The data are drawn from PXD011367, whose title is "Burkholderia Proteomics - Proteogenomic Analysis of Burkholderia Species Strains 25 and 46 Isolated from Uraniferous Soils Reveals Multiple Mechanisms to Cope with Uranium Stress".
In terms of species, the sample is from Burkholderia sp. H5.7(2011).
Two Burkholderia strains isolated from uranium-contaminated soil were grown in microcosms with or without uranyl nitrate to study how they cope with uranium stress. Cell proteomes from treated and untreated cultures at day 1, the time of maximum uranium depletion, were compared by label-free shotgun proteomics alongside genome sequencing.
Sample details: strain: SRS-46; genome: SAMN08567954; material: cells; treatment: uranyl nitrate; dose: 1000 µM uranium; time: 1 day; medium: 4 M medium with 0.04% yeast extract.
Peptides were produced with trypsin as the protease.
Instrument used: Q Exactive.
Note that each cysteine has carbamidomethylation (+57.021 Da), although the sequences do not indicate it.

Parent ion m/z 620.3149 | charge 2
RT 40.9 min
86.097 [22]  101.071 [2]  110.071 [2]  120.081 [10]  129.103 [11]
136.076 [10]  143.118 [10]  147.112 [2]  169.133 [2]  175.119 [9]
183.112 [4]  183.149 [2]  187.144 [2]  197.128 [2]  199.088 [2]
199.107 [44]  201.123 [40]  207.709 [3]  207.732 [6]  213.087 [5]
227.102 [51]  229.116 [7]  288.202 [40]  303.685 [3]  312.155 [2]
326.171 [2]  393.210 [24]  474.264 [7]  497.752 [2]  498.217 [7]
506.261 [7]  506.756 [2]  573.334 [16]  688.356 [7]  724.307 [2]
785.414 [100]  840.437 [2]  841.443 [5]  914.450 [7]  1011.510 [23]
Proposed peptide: DLPEPEVADVR
Confidence: 98%
Other candidates: -
PTMs: none | Elemental formula: C53H86N14O20 | Monoisotopic mass: 1238.6143 Da | Precursor error: +0.8 ppm | Explained intensity: 68% | Backbone bonds with an ion: 5 of 10 | Neutral mass: 1238.615 Da | Order not fixed by the main ion series: D1-L2, E6-V10
Peak identities: 86.10: imm L/I, 175.12: y1, 199.11: internal PE-28, 201.12: a2, 227.10: internal PE, 229.12: b2, 326.17: b3, 393.21: y7^2, 506.26: y9^2, 688.36: y6, 785.41: y7, 914.45: y8, 1011.51: y9